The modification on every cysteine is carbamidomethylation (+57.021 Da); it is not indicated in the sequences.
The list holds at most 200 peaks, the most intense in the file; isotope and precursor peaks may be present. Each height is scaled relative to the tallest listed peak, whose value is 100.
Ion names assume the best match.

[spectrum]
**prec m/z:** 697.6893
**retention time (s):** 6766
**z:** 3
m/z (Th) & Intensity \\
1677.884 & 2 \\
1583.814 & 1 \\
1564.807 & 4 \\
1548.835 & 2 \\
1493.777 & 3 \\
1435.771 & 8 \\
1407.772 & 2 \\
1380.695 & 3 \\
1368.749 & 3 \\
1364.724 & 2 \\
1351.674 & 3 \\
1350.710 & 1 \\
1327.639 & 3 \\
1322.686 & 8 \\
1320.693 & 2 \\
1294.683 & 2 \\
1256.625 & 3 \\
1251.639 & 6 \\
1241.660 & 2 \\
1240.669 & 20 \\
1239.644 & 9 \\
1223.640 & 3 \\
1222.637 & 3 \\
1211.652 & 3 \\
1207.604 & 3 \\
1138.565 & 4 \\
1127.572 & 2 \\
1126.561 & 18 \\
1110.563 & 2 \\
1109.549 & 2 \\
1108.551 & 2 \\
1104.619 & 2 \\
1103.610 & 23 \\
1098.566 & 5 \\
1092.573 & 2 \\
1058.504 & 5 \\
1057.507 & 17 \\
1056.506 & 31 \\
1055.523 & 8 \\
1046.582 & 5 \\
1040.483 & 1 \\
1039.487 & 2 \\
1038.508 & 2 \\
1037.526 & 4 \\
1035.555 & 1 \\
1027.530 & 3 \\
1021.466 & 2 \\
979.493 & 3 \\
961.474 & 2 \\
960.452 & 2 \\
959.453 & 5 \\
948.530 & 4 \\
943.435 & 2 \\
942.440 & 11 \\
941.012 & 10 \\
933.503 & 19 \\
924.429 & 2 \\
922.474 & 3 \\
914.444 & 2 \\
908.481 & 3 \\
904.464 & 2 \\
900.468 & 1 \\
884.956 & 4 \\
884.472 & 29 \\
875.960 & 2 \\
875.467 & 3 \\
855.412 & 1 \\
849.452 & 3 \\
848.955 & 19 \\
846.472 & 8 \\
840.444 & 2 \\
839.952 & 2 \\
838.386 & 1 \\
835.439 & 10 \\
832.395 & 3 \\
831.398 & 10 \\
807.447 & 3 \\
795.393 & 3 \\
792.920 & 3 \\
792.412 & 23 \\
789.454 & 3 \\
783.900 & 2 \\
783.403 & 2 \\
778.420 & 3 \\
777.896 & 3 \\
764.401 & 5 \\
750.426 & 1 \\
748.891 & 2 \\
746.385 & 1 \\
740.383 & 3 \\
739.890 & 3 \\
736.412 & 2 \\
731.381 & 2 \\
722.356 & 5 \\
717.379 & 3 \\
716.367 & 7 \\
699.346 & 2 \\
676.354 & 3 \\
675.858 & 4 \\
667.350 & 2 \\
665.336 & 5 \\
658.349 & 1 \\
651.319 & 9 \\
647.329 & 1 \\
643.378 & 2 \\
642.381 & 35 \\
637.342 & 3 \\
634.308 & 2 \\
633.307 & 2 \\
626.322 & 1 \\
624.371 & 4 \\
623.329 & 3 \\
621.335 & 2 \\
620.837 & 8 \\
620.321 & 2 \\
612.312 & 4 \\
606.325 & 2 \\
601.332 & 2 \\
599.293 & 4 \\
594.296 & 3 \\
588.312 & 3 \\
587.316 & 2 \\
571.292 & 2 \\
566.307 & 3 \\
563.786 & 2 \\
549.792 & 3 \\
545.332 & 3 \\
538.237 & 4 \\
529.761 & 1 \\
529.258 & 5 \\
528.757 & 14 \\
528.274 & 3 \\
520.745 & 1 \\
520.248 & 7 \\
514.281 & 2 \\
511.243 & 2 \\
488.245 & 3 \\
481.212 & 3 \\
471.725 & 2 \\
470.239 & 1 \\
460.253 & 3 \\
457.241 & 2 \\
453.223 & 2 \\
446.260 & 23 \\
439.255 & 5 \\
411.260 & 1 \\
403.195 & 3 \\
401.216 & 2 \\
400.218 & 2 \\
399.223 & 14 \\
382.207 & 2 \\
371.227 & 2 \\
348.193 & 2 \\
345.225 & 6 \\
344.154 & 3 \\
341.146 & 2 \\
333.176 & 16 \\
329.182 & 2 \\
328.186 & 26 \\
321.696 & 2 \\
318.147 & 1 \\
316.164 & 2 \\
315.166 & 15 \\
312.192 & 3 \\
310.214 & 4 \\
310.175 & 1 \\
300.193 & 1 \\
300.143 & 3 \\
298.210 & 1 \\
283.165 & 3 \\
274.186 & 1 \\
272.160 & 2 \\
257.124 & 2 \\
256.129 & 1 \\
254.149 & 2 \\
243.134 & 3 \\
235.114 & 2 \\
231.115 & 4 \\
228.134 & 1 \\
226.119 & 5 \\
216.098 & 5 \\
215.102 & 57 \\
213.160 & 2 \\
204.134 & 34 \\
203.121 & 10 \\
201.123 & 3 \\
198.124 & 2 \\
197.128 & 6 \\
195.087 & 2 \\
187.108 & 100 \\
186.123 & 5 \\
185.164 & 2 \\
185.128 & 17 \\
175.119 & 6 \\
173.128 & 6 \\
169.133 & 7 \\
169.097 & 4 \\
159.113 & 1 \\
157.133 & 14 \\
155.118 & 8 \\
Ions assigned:
  175.119 y1
  274.186 y2
  345.225 y3
  460.253 y4
  588.312 y5
  716.367 y6
  831.398 y7
  959.453 y8
  1056.506 y9
  528.757 y9(2+)
  1256.625 y11
  231.115 b2
  318.147 b3
  651.319 b6
  764.401 b7
  835.439 b8
  922.474 b9
  1035.555 b10
  571.292 y5-17
  699.346 y6-17
  942.440 y8-17
  471.725 y8-17(2+)
  1038.508 y9-18
  1039.487 y9-17
  520.248 y9-17(2+)
  300.143 b3-18
  633.307 b6-18
  746.385 b7-18
  904.464 b9-18
  203.121 a2
  736.412 a7
  807.447 a8
  520.745 y9-17(2+) iso1
  529.258 y9(2+) iso1
  529.761 y9(2+) iso2
  634.308 b6-18 iso1
  832.395 y7 iso1
  943.435 y8-17 iso1
  960.452 y8 iso1
  1040.483 y9-17 iso1
  1057.507 y9 iso1
  1058.504 y9 iso2
Best hit: VMSVSFIASLPQDQQDAVR
Assignment confidence: near certain, 99%
Also possible: n/a
Modifications: none
Chemical formula: C90H147N25O30S
Mass error: -0.3 ppm
Bond coverage: 15 of 18
Order not fixed by the main ion series: V1-M2, V4-F6

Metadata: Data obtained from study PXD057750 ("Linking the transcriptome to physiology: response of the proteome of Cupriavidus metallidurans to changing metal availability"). This one is from Cupriavidus metallidurans CH34. Sample conditions: medium: Tris-buffered mineral salt medium with sodium gluconate. Digestion enzyme: trypsin. MS/MS on Orbitrap Exploris 480, fragmentation by HCD.